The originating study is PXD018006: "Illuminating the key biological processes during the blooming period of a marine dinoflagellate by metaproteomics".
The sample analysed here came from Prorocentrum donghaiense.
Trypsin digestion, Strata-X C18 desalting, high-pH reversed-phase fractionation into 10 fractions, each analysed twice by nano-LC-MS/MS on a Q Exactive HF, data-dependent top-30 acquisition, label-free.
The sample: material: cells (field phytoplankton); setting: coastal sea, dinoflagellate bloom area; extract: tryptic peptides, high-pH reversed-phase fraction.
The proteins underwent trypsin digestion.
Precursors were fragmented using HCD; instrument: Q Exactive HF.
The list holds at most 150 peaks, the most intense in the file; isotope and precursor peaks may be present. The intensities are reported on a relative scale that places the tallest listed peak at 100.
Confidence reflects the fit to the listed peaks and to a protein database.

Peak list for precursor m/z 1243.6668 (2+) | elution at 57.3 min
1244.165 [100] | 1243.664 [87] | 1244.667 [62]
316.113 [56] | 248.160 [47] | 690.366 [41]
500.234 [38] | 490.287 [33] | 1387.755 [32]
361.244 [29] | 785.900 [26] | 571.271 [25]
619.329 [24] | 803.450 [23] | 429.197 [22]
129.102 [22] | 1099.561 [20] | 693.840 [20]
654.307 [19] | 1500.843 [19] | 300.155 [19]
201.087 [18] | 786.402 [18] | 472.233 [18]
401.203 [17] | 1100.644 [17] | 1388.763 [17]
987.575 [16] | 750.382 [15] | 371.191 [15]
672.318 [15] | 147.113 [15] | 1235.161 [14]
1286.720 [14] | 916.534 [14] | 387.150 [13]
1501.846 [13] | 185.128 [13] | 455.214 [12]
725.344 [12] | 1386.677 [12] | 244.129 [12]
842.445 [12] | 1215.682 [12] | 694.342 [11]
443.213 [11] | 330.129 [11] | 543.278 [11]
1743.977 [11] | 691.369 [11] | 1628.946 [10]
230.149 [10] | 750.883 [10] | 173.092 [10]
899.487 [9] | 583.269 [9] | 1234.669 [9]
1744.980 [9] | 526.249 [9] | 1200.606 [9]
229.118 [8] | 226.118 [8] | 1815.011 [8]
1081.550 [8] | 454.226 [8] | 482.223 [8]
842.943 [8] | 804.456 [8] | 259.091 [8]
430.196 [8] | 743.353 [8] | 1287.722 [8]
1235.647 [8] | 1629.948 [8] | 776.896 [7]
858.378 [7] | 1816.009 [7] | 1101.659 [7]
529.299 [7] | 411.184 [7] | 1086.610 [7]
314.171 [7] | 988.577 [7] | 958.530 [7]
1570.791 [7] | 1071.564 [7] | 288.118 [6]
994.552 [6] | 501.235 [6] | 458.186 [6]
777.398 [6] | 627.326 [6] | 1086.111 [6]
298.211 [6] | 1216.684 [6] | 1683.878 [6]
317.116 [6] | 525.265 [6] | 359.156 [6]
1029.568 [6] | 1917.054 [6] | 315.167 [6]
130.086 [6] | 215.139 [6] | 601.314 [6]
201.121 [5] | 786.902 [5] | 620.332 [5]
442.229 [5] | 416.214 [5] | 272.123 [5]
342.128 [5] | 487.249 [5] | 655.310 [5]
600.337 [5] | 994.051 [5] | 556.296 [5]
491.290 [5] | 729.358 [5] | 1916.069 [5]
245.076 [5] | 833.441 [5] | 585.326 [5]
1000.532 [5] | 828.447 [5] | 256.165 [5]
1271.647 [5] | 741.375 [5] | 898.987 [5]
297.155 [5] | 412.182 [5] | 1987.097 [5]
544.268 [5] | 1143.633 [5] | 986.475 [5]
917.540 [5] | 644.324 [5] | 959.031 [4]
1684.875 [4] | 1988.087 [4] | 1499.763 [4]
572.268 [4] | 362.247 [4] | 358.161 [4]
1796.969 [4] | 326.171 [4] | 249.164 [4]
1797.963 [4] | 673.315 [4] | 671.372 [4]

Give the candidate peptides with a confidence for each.
AEDLAATADKLTADIALLAEEITK
Confidence: almost certain, 99%

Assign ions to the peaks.
y1-H2O+ = 129.102, y1-NH3+ = 130.086, y1+ = 147.113, a2+ = 173.092, int LA = 185.128, b2+ = 201.087, int DL-CO = 201.121, int LT = 215.139, int DL = 229.118, y2-H2O+ = 230.149, int DK = 244.129, int ED = 245.076, y2+ = 248.160, y2+ M+1 = 249.164, int LAA = 256.165, int EE = 259.091, a3+ = 288.118, int IAL = 298.211, int DLA = 300.155, int LAE = 314.171, int ADK = 315.167, b3+ = 316.113, b3+ M+1 = 317.116, int AEE = 330.129, int EDL = 358.161, int ATAD = 359.156, y3+ = 361.244, y3+ M+1 = 362.247, int DLAA = 371.191, a4+ = 401.203, b4-H2O+ = 411.184, int TADK = 416.214, b4+ = 429.197, b4+ M+1 = 430.196, int LAEE = 443.213, b5-H2O+ = 482.223, y4+ = 490.287, y4+ M+1 = 491.290, b5+ = 500.234, b5+ M+1 = 501.235, a6+ = 543.278, b6+ = 571.271, y5-H2O+ = 601.314, y5+ = 619.329, y5+ M+1 = 620.332, b13-H2O++ = 627.326, a7+ = 644.324, b7-H2O+ = 654.307, b7-H2O+ M+1 = 655.310, b7+ = 672.318, y6+ = 690.366, y6+ M+1 = 691.369, b14++ = 693.840, b14++ M+1 = 694.342, b8-H2O+ = 725.344, b15-H2O++ = 741.375, b8+ = 743.353, b15++ = 750.382, b15++ M+1 = 750.883, b16-H2O++ = 776.896, b16-H2O++ M+1 = 777.398, b16++ = 785.900, b16++ M+1 = 786.402, b16++ M+2 = 786.902, y7+ = 803.450, y7+ M+1 = 804.456, b17-H2O++ = 833.441, b17++ = 842.445, b17++ M+1 = 842.943, b9+ = 858.378, b18++ = 898.987, y17-NH3++ = 899.487, y8+ = 916.534, y8+ M+1 = 917.540, y18++ = 958.530, y18++ M+1 = 959.031, b10+ = 986.475, y9+ = 987.575, y9+ M+1 = 988.577, y19++ = 994.051, y19++ M+1 = 994.552, y20++ = 1029.568, a11+ = 1071.564, b11-H2O+ = 1081.550, y21++ = 1086.111, y21++ M+1 = 1086.610, b11+ = 1099.561, y22++ = 1143.633, b12+ = 1200.606, y11+ = 1215.682, y11+ M+1 = 1216.684, parent-H2O++ = 1234.669, parent-H2O++ M+1 = 1235.161, parent++ = 1243.664, parent++ M+1 = 1244.165, parent++ M+2 = 1244.667, b13+ = 1271.647, y12+ = 1286.720, y12+ M+1 = 1287.722, b14+ = 1386.677, y13+ = 1387.755, y13+ M+1 = 1388.763, b15+ = 1499.763, y14+ = 1500.843, y14+ M+1 = 1501.846, b16+ = 1570.791, y15+ = 1628.946, y15+ M+1 = 1629.948, b17+ = 1683.878, b17+ M+1 = 1684.875, y16+ = 1743.977, y16+ M+1 = 1744.980, b18+ = 1796.969, b18+ M+1 = 1797.963, y17+ = 1815.011, y17+ M+1 = 1816.009, y18+ = 1916.069, y19+ = 1987.097, y19+ M+1 = 1988.087

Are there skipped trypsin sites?
1, located after K10.